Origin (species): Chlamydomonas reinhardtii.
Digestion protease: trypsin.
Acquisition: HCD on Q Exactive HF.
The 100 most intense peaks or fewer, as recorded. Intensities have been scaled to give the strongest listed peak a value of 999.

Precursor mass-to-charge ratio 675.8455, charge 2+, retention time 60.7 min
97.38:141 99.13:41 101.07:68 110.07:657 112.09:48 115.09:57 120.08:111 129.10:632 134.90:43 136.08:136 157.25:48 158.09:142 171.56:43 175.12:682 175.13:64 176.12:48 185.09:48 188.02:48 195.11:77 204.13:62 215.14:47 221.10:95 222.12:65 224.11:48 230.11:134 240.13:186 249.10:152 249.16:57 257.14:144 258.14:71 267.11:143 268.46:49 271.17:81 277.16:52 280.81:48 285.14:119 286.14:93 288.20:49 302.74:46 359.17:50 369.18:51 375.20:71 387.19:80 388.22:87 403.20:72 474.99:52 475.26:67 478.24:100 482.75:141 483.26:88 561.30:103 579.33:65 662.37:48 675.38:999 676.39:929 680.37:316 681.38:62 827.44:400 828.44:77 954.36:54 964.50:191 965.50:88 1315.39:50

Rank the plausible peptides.
EKEHFTQYLR
Estimated probability: 99%
Other contenders: -

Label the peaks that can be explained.
* 101.07 = Imm-Q
* 110.07 = Imm-H
* 112.09 = Imm-R-17
* 120.08 = Imm-F
* 136.08 = Imm-Y
* 158.09 = y1-17
* 175.12 = y1
* 176.12 = y1 13C
* 230.11 = internal-TQ
* 240.13 = b2-18
* 249.10 = internal-EH-18
* 249.16 = internal-YL-28
* 257.14 = internal-HF-28
* 258.14 = internal-KE
* 267.11 = internal-EH
* 271.17 = y2-17
* 277.16 = internal-YL
* 285.14 = internal-HF
* 288.20 = y2
* 369.18 = b3-18
* 387.19 = b3
* 482.75 = y7^2
* 483.26 = y7^2 13C
* 579.33 = y4
* 662.37 = y5-18
* 680.37 = y5
* 681.38 = y5 13C
* 827.44 = y6
* 828.44 = y6 13C
* 964.50 = y7
* 965.50 = y7 13C

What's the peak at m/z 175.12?
m/z 175.12 corresponds to y1, i.e. the last residue (R), charge 1+.